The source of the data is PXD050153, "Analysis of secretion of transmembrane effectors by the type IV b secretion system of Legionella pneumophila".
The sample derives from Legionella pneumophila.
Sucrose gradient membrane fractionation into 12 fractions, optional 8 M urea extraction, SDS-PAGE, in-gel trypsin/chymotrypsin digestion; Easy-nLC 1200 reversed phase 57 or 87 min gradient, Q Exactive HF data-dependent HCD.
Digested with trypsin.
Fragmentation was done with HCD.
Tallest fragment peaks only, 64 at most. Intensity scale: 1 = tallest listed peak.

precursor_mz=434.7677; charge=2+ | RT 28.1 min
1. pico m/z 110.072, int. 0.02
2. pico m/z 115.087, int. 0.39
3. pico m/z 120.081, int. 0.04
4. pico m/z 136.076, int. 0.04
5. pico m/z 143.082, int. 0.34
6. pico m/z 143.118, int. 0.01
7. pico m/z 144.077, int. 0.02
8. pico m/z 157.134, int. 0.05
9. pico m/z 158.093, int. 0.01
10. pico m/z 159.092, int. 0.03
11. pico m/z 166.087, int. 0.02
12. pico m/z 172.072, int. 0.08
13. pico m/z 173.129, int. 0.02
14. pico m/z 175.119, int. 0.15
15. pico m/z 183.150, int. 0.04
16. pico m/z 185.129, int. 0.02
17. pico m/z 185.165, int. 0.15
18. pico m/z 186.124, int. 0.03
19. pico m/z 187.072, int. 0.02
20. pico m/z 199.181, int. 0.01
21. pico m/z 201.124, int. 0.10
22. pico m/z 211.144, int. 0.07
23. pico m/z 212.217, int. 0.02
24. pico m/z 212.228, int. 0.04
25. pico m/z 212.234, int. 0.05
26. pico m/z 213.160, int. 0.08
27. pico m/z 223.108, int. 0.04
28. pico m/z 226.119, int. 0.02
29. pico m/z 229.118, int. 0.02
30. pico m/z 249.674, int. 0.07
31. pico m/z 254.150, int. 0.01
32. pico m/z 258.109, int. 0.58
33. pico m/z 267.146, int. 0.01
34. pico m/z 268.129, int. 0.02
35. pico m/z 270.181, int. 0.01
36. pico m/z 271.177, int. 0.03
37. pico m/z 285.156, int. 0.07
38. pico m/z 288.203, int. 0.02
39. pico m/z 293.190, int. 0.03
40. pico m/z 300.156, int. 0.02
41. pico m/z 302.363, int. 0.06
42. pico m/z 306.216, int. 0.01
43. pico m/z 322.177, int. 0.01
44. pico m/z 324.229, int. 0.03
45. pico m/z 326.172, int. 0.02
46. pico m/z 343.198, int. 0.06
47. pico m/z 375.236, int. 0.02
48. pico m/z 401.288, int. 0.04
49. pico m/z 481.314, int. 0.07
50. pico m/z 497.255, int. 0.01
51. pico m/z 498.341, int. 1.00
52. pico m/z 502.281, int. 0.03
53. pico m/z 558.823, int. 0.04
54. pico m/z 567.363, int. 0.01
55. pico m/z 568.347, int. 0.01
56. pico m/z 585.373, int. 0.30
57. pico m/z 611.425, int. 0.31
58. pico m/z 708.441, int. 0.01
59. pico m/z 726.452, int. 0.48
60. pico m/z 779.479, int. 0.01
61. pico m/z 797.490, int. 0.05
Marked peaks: a(2) 115.087, b(2) 143.082, y(1)-NH3 158.093, y(1) 175.119, internal LP-CO 183.150, internal AD 187.072, internal DL-CO 201.124, internal LP 211.144, internal DL 229.118, y(4) 2+ 249.674, b(3) 258.109, y(2)-NH3 271.177, y(2) 288.203, internal ADL 300.156, y(5) 2+ 306.216, internal LPL 324.229, internal DLP 326.172, y(3) 401.288, y(4)-NH3 481.314, y(4) 498.341, y(5) 611.425, y(6)-H2O 708.441, y(6) 726.452, y(7)-H2O 779.479, y(7) 797.490
Top hit: AADLPLIR, 0.99
Calculated monoisotopic mass: 867.5178 Da; Precursor error: +3.5 ppm; Bonds covered: 7 of 7; Residues whose order the peaks leave open: none